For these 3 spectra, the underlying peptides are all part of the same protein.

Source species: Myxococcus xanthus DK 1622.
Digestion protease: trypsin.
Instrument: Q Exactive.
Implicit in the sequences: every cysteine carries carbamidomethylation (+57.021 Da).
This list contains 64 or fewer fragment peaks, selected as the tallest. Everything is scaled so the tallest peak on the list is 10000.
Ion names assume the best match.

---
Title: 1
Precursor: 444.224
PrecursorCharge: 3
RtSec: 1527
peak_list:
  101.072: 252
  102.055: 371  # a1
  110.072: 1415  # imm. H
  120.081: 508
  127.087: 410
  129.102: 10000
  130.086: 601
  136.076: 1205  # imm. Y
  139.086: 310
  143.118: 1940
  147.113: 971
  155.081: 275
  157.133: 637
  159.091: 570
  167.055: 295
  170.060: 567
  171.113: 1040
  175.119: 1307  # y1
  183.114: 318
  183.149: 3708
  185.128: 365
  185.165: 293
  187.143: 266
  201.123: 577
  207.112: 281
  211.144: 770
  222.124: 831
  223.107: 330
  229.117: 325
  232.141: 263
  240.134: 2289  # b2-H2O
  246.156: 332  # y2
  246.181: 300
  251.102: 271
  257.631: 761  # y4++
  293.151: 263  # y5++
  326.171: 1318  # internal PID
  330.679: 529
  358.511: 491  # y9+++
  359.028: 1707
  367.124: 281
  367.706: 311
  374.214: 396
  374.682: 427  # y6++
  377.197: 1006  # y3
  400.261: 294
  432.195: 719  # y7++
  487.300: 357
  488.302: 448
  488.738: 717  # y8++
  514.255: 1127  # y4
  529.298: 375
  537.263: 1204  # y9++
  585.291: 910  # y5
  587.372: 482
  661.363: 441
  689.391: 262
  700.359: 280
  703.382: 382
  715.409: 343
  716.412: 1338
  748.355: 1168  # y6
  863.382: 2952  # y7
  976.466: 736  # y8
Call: EKPIDYAHMAR
Conf.: very strong, 99%

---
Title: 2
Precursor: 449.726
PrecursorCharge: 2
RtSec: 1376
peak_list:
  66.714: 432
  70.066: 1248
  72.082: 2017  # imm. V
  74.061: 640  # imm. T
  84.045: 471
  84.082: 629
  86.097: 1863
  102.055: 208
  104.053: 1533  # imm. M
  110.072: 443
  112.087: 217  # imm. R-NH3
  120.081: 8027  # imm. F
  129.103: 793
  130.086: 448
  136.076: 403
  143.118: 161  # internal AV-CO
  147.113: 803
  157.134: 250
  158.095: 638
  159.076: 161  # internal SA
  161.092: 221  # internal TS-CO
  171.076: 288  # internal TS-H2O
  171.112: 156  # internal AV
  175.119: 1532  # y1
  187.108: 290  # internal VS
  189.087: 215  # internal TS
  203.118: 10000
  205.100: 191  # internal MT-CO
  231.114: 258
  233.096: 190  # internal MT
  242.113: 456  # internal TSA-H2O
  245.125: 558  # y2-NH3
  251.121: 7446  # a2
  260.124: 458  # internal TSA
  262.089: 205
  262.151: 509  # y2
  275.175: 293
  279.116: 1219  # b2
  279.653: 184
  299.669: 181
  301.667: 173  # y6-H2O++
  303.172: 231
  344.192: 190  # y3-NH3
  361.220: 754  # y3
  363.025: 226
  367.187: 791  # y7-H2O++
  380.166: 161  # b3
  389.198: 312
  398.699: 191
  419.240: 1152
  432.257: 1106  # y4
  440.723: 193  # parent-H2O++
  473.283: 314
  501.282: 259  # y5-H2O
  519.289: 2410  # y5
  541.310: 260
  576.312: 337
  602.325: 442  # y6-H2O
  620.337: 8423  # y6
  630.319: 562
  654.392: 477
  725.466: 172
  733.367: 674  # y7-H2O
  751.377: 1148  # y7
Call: FMTSAVSR
Conf.: very strong, 99%

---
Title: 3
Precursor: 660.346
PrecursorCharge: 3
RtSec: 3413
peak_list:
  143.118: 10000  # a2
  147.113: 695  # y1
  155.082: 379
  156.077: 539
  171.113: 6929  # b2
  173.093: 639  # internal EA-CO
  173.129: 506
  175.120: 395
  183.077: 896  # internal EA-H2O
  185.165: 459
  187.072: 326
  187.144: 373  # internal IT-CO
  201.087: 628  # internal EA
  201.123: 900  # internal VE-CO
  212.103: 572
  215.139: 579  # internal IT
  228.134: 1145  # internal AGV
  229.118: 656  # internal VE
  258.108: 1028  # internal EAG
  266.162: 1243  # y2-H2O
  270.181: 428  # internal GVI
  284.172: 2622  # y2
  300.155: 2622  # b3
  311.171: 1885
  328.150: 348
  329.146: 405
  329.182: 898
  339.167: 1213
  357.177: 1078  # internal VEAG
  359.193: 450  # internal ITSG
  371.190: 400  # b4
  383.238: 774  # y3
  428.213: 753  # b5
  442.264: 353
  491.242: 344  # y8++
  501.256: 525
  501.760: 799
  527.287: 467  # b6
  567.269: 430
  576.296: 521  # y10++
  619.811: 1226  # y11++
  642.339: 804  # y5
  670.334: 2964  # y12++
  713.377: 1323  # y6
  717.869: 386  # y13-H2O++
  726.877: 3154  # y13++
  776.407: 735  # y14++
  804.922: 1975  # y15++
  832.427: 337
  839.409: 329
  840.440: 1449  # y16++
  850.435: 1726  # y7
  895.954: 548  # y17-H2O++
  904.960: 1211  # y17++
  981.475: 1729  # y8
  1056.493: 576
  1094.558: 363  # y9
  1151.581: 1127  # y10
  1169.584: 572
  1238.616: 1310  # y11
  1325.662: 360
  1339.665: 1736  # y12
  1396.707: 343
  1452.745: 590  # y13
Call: AVEAGVITSGIMHACVVHK
Conf.: very strong, 99%

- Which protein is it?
  LOR/SDH bifunctional enzyme conserved domain-containing protein (MXAN_0421, Q1DF81).

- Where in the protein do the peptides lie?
  FMTSAVSR (114-121), EKPIDYAHMAR (122-132), AVEAGVITSGIMHACVVHK (225-243).

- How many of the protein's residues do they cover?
  Sequence coverage: 38/371 residues, 10%.